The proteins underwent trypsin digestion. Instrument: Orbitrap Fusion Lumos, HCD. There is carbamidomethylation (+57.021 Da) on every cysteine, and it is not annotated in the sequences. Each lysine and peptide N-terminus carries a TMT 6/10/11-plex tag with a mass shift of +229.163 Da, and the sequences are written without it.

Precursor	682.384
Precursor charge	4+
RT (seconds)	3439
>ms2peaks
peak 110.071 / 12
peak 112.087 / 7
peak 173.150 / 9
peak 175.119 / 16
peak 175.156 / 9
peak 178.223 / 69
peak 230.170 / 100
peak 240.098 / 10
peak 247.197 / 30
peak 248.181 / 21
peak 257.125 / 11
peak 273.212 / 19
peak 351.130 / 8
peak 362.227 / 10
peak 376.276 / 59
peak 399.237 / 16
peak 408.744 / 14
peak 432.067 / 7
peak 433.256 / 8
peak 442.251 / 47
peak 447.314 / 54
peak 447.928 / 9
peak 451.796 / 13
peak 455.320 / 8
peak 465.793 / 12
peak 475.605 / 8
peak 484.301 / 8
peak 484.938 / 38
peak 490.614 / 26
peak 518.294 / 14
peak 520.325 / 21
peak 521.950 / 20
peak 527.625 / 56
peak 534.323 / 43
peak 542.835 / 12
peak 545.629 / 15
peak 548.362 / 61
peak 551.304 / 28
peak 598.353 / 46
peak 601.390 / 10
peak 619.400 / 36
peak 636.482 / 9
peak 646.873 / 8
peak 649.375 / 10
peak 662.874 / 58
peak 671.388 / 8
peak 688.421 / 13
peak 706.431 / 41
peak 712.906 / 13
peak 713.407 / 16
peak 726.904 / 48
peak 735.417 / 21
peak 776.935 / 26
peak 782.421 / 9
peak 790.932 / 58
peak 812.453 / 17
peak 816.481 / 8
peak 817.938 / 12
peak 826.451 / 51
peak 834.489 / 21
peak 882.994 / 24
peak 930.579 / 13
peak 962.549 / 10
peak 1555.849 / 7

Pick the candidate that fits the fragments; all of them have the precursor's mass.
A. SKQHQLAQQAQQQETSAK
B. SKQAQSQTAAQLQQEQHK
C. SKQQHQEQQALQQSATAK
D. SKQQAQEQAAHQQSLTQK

It's C: SKQQHQEQQALQQSATAK.

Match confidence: 0.99
Explained peaks: 110.071 -> immonium H; 230.170 -> tag ion; 257.125 -> int(QQ); 376.276 -> y1; 399.237 -> b6(3+); 408.744 -> y6-18(2+); 442.251 -> b7(3+); 447.314 -> y2; 465.793 -> b4(2+); 484.938 -> b8(3+); 527.625 -> b9(3+); 534.323 -> b5(2+); 548.362 -> y3; 551.304 -> b10(3+); 598.353 -> b6(2+); 601.390 -> y4-18; 619.400 -> y4; 662.874 -> b7(2+); 688.421 -> y5-18; 706.431 -> y5; 726.904 -> b8(2+); 782.421 -> b9-17(2+); 790.932 -> b9(2+); 816.481 -> y6-18; 817.938 -> b10-17(2+); 826.451 -> b10(2+); 834.489 -> y6; 882.994 -> b11(2+); 930.579 -> b4; 962.549 -> y7